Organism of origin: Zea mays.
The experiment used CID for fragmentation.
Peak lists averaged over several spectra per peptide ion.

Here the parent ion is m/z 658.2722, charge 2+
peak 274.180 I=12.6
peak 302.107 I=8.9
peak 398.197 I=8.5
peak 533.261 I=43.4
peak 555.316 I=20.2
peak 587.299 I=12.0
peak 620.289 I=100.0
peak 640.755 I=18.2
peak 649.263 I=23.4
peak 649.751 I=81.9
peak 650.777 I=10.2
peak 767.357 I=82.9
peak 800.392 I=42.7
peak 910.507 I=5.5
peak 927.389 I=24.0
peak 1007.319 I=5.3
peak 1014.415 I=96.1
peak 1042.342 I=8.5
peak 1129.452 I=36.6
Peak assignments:
620.289  y6
1014.415  y9
767.357  y7
649.751  parent-NH3 2+
533.261  y5
1129.452  y10
927.389  y8
649.263  parent-H2O 2+
274.180  y2
302.107  b2
1042.342  b9
Putative peptide: WDSC(cam)FSGSDVR
Confidence in the match: 99%